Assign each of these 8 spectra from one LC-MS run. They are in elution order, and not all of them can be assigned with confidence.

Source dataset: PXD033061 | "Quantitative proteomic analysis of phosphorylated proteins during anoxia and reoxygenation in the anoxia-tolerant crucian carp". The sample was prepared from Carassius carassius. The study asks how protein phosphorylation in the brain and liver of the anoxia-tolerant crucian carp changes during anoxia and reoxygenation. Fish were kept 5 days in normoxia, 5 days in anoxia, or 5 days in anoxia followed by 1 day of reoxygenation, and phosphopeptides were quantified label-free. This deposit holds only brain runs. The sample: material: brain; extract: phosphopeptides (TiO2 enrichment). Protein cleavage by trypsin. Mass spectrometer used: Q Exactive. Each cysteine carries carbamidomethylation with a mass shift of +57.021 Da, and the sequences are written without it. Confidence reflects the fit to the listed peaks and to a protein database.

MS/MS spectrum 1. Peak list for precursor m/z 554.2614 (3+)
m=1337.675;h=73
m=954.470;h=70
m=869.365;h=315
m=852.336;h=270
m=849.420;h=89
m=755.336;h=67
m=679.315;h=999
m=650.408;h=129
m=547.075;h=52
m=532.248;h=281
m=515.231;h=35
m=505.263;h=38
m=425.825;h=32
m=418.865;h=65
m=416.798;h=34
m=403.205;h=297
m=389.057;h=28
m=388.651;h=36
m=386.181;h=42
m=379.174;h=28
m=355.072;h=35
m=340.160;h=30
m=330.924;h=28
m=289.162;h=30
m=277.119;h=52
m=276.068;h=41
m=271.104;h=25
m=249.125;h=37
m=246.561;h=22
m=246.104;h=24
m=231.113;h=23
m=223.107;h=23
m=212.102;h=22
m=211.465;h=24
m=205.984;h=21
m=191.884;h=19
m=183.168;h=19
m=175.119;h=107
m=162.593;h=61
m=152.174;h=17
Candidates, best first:
  NPARDEEGIFENNR	99%
Modifications: none | Backbone bonds with an ion: 7 of 13
Interpreted peaks: {"175.119": "y1", "212.102": "b2", "249.125": "FE-28 internal", "277.119": "FE internal", "289.162": "y2", "340.160": "y5^2+", "386.181": "y3-17", "403.205": "y3", "532.248": "y4", "679.315": "y5", "849.420": "y7"}

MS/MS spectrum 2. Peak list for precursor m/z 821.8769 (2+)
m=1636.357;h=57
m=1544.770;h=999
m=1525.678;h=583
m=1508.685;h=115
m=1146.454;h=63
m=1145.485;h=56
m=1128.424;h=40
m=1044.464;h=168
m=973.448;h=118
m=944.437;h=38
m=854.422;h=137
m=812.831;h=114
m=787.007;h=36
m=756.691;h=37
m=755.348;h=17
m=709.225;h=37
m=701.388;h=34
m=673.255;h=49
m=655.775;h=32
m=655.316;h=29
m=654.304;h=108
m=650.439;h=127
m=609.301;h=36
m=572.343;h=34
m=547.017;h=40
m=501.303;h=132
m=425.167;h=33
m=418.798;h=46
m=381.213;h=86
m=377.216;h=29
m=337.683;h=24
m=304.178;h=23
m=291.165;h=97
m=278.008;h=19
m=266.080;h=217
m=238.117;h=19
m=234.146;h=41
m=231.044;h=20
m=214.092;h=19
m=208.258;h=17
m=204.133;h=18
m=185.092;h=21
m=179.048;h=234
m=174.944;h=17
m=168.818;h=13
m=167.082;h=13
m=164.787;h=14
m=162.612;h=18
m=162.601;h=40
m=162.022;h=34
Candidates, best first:
  RFS(ph)VEENEAPLSGK	90%
Modifications: phosphorylation on S3 | Backbone bonds with an ion: 6 of 13 | From protein: Band 4.1-like protein 4B (epb41l4b, A0A6P6R4I7) | Residues: 475-488
Interpreted peaks: {"204.133": "y2", "291.165": "y3", "304.178": "b2", "501.303": "y5", "572.343": "y6", "701.388": "y7", "973.448": "b8-98", "1044.464": "b9-98"}

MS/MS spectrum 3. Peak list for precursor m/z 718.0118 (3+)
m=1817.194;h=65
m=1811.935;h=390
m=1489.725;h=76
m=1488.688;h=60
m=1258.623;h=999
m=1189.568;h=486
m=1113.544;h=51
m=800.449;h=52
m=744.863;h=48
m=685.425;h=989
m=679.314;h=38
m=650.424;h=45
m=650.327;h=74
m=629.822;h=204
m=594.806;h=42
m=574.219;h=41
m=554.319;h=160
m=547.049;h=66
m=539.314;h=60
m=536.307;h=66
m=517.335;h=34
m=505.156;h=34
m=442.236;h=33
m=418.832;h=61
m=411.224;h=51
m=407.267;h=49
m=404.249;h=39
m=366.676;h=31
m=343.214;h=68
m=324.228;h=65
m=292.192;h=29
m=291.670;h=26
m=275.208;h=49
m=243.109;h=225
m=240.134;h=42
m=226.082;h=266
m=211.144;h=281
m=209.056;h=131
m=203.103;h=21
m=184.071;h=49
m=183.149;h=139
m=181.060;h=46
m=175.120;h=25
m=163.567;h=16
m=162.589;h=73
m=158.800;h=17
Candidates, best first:
  NQPLITEPS(ph)YEDPALEKK	90%
Modifications: phosphorylation on S9 | Backbone bonds with an ion: 6 of 17 | From protein: Drebrin (LOC113070115, A0A6P6MQY8) | Residues: 255-272
Interpreted peaks: {"183.149": "PL-28 internal", "211.144": "PL internal", "226.082": "b2-17", "243.109": "b2", "275.208": "y2", "324.228": "PLI internal", "343.214": "y6^2+", "404.249": "y3", "411.224": "PALE internal", "517.335": "y4", "554.319": "PLITE internal", "629.822": "y11-98^2+", "685.425": "y6", "744.863": "y13-98^2+", "800.449": "y7", "1258.623": "y11-98", "1811.935": "y16-98"}

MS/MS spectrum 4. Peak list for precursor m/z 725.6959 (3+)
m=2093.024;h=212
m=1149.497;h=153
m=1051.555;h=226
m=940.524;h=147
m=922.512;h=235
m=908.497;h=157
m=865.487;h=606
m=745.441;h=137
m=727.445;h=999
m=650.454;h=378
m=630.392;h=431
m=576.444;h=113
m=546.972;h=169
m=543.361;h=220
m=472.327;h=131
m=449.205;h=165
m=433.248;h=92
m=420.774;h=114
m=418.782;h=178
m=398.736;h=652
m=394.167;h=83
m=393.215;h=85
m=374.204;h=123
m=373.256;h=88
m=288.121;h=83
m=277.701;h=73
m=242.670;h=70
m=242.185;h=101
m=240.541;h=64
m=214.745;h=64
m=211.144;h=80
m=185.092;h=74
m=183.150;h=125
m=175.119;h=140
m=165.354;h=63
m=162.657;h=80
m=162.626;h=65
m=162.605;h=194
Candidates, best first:
  IKEYPLYTEGSS(ph)PSAVVVR	80%
  IKEYPLYTEGS(ph)SPSAVVVR	15%
Interpreted peaks (top candidate): {"175.119": "y1", "183.150": "PL-28 internal", "185.092": "PS internal", "211.144": "PL internal", "242.185": "b2", "288.121": "TEG internal", "373.256": "y3", "374.204": "YPL internal", "398.736": "y8-98^2+", "472.327": "y4", "543.361": "y5", "630.392": "y6", "727.445": "y7", "940.524": "y10-98"}

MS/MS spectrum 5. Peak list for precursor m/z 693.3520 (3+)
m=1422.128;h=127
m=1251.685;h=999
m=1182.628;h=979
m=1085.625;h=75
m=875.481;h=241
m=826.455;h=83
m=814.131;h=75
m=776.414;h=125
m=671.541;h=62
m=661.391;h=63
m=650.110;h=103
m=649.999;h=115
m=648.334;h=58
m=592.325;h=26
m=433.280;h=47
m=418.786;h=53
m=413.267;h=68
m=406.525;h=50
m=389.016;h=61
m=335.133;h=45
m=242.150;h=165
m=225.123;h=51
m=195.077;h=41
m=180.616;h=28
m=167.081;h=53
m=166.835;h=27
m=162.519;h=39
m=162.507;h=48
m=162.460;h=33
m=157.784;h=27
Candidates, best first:
  IQEATSVPS(ph)PLVDDLSAKK	85%
Modifications: phosphorylation on S9 | Backbone bonds with an ion: 6 of 18 | From protein: Microtubule-associated protein 1B-like isoform X1 (LOC113066880, A0A6P6ME03) | Residues: 1389-1407
Interpreted peaks: {"225.123": "b2-17", "242.150": "b2", "433.280": "y4", "661.391": "y6", "776.414": "y7", "875.481": "y8", "1085.625": "y10", "1251.685": "y12-98"}

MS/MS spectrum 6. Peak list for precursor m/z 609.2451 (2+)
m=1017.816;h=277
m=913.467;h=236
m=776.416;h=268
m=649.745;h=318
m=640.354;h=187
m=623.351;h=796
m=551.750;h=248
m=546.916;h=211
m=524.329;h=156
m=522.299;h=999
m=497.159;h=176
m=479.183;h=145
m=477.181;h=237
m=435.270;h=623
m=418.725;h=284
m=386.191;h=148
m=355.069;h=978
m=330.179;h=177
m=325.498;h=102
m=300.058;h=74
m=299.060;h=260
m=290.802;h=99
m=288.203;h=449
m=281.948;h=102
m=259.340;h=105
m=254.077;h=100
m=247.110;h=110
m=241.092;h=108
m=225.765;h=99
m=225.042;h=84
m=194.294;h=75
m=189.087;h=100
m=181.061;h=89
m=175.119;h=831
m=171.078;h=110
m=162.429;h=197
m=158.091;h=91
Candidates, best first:
  (pyro)-QSDS(ph)NTSFLR	75%
  (pyro)-QS(ph)DSNTSFLR	20%
Interpreted peaks (top candidate): {"158.091": "y1-17", "171.078": "a2", "175.119": "y1", "181.061": "b2-18", "189.087": "TS internal", "288.203": "y2", "435.270": "y3", "497.159": "b5-98", "522.299": "y4", "623.351": "y5"}

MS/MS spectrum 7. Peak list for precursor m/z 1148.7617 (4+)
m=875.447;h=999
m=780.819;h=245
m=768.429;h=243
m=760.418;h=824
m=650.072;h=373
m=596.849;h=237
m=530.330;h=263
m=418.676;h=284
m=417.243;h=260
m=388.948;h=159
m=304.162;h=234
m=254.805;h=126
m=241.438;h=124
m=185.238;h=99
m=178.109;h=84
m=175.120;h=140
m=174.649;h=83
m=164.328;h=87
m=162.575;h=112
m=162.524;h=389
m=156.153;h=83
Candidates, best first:
  (ac)-ATIQELS(ph)PDSGRVETRPPEDEIEGDEEEDEELDETLLER	45%
  (ac)-ATIQELSPDS(ph)GRVETRPPEDEIEGDEEEDEELDETLLER	5%
Interpreted peaks (top candidate): {"175.120": "y1", "304.162": "y2", "417.243": "y3", "530.330": "y4", "760.418": "y6", "875.447": "y7"}

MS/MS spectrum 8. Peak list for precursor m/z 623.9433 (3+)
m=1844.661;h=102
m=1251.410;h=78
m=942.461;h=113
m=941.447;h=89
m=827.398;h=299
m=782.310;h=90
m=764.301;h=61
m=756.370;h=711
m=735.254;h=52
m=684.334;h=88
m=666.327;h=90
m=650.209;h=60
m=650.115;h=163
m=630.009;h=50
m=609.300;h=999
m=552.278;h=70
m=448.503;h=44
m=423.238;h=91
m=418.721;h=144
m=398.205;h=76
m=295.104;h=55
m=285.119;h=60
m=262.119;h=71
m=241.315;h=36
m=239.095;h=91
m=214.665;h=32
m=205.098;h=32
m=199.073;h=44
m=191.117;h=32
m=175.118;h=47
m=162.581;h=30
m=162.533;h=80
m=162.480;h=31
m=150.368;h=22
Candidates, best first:
  SQS(ph)LTNAFNAFGETFR	65%
  S(ph)QSLTNAFNAFGETFR	20%
  SQSLT(ph)NAFNAFGETFR	10%
From protein: Synapsin-1 (LOC113068125, A0A6P6MJE6) | Residues: 663-678
Interpreted peaks (top candidate): {"175.118": "y1", "199.073": "b2-17", "205.098": "FG internal", "262.119": "FN internal", "285.119": "b3-98", "398.205": "b4-98", "423.238": "y3", "552.278": "y4", "609.300": "y5", "684.334": "b7-98", "756.370": "y6", "764.301": "b7-18", "782.310": "b7", "827.398": "y7", "941.447": "y8"}